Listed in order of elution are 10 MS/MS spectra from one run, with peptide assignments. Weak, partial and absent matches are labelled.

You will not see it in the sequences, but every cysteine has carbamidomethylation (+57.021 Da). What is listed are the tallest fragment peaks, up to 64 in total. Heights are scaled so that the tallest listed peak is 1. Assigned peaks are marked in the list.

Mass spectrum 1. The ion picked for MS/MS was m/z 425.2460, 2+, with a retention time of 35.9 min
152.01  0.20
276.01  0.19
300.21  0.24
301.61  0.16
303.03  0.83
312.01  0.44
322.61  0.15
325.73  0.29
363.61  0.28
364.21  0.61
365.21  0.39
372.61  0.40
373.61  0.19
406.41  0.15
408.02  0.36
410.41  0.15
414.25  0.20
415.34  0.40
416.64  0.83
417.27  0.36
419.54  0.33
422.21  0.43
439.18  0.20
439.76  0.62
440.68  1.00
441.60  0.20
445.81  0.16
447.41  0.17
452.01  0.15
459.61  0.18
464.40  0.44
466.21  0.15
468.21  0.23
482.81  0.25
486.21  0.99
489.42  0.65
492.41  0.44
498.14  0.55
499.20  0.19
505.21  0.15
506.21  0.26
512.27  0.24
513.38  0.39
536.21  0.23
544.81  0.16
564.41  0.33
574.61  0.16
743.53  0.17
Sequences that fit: unassigned
Measured neutral mass: 848.477 Da

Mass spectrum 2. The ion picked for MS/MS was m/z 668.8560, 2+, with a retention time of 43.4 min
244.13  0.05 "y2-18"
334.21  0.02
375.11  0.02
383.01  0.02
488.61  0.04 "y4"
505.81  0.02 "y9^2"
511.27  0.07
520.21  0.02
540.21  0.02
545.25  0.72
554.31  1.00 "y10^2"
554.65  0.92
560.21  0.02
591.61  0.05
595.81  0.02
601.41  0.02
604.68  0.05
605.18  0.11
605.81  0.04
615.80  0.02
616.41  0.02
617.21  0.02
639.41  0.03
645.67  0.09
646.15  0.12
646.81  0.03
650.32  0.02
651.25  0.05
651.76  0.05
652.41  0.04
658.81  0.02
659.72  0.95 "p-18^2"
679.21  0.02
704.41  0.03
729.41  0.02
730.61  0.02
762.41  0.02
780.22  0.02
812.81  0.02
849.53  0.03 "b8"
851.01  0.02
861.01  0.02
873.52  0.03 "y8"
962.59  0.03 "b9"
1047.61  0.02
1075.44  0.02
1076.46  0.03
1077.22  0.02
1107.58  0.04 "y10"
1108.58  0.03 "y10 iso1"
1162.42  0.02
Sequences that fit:
* NDPHGSQIILSR 0.98
PTMs: none
Calculated monoisotopic mass: 1335.6895 Da
Error: +5.9 ppm
From protein: Transcription termination/antitermination protein NusA (nusA, S7TPT7)
Organism: Desulfococcus multivorans
Measured neutral mass: 1335.697 Da

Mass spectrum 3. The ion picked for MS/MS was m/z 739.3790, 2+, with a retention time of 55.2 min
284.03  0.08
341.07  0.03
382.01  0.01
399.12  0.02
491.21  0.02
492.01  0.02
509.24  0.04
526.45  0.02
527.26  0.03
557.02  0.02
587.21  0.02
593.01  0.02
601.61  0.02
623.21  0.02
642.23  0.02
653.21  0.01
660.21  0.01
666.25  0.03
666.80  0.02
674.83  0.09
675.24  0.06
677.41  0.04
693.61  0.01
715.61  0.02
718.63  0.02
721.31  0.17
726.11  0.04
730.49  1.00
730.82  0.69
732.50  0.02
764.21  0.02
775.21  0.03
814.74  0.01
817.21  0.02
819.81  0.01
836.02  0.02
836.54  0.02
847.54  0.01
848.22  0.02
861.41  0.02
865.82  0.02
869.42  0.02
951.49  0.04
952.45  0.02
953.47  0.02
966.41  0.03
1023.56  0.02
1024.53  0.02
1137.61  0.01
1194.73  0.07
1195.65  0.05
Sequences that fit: no confident match
Measured neutral mass: 1476.743 Da

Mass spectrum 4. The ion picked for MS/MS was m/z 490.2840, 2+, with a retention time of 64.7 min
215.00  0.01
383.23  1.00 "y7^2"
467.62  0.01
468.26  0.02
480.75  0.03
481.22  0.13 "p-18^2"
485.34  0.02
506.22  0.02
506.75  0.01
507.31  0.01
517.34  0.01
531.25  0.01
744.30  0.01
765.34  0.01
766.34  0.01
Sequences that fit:
* LTPPAPDLR 0.40
Measured neutral mass: 978.553 Da

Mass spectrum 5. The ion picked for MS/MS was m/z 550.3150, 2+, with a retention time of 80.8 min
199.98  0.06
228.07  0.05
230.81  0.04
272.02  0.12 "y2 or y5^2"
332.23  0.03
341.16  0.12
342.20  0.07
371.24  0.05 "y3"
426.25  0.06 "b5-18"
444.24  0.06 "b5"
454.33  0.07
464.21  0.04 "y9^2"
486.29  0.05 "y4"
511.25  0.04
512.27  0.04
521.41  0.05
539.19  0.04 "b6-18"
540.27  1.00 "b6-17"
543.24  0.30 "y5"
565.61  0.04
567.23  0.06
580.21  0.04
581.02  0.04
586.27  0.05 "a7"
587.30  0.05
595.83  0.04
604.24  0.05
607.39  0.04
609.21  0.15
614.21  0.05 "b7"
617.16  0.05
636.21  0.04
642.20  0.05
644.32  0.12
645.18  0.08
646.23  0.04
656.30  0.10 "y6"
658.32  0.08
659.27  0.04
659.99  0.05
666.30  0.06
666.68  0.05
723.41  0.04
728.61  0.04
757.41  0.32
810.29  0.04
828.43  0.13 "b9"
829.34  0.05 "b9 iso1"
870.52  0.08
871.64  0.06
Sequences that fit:
* ATASLLGDVPR 0.95
PTMs: none
Calculated monoisotopic mass: 1098.6033 Da
Error: +11.0 ppm
From protein: UDP-N-acetylglucosamine pyrophosphorylase (dsmv_2781, S7TR35)
Organism: Desulfococcus multivorans
Measured neutral mass: 1098.615 Da

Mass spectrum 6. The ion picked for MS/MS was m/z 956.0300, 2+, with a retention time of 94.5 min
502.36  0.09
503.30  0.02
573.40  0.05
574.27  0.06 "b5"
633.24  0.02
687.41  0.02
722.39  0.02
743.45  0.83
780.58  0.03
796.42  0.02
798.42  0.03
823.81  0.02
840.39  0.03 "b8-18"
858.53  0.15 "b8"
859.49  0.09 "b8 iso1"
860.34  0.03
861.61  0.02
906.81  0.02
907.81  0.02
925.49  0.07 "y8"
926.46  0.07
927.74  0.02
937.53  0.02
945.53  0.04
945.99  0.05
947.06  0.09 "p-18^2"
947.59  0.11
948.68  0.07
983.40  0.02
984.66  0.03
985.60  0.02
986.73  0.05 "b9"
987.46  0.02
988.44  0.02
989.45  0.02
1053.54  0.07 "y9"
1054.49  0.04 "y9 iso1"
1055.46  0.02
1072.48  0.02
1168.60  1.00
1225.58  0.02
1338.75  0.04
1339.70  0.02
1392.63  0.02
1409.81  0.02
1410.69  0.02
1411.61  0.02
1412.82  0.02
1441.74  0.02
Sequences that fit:
* LESDENAVKLVTIHKSK 0.50
Measured neutral mass: 1910.045 Da

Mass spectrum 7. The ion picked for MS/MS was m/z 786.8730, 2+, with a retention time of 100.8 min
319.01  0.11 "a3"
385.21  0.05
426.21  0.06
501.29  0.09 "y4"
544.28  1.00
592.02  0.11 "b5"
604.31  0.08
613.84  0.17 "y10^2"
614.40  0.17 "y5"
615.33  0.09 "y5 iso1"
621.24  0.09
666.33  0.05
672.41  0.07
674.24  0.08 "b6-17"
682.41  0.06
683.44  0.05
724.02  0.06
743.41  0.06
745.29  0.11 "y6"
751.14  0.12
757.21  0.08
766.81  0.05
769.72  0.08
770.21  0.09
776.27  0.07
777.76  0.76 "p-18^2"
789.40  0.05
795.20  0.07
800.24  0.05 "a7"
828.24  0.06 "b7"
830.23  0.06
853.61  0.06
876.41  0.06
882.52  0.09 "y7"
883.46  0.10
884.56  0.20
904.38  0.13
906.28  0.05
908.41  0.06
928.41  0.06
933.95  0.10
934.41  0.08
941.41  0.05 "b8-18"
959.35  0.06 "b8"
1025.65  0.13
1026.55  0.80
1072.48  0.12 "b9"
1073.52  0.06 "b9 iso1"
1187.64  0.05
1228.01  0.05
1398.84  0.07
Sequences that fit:
* GCENMVHMINVIR 0.95
PTMs: only the fixed ones
Calculated monoisotopic mass: 1571.7371 Da
Error: -3.6 ppm
From protein: Formate--tetrahydrofolate ligase (fhs, S7U0Q0)
Organism: Desulfococcus multivorans
Measured neutral mass: 1571.731 Da

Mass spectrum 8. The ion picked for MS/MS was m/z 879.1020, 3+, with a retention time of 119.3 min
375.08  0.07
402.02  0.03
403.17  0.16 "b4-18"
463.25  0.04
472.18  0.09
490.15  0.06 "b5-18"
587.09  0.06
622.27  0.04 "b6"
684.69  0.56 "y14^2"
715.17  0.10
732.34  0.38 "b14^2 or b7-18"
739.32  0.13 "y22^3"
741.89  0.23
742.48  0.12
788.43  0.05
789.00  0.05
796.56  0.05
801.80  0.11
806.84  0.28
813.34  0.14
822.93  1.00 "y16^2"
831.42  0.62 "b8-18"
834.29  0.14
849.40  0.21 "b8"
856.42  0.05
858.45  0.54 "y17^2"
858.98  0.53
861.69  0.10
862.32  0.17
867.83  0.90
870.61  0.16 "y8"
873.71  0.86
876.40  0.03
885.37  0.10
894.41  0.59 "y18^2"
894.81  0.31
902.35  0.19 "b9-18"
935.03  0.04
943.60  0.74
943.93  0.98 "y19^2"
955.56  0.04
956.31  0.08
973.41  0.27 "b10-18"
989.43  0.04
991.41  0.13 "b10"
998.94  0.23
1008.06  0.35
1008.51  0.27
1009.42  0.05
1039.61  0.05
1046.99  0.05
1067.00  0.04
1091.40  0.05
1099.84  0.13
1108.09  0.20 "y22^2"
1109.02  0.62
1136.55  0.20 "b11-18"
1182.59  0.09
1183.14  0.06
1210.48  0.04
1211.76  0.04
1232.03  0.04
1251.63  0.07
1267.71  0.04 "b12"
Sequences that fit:
* ESGFSNQVAAYIPVSGGTASSDVVHR 0.90
PTMs: none
Calculated monoisotopic mass: 2634.2674 Da
Error: +6.4 ppm
From protein: Di-glucose binding within endoplasmic reticulum (dsmv_0747, S7TFN7)
Organism: Desulfococcus multivorans
Measured neutral mass: 2634.284 Da

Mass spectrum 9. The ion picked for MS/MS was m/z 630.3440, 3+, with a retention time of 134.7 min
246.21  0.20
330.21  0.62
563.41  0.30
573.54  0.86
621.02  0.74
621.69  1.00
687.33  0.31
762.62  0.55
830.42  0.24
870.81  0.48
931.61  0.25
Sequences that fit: no peptide assigned
Measured neutral mass: 1888.010 Da

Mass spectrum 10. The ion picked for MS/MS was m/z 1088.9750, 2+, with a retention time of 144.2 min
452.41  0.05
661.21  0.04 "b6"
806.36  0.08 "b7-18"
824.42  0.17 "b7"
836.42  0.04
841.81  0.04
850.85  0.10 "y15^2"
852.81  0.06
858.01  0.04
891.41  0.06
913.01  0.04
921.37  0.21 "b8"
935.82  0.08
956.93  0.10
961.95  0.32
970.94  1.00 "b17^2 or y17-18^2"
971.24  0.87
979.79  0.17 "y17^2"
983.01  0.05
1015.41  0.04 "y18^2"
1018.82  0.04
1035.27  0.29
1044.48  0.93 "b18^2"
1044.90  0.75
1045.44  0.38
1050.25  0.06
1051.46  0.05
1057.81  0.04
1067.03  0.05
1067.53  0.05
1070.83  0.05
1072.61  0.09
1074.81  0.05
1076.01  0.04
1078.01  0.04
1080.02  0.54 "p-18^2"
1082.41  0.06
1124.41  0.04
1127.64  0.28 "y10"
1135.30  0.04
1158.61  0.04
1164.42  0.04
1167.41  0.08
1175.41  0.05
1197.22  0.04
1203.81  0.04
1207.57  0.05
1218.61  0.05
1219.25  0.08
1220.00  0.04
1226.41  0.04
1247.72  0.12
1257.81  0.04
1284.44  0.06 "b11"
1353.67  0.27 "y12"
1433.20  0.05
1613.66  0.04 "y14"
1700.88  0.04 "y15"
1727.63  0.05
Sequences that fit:
* FAEESPYPEPHEALEDVFA 0.99
PTMs: none
Calculated monoisotopic mass: 2175.9637 Da
Error: -13.0 ppm
From protein: Dehydrogenase E1 component (dsmv_2675, S7V3T5)
Organism: Desulfococcus multivorans
Measured neutral mass: 2175.935 Da

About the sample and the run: The origin of the sample is Desulfococcus multivorans DSM 2059. The sample: strain: 1be1 (DSM 2059); material: cells; extract: whole-cell lysate, tryptic digest (soluble proteins, shotgun). The digesting enzyme was trypsin. MS instrument: Bruker Daltonics amaZon series. The fragment scans are low resolution (about ±0.5 m/z).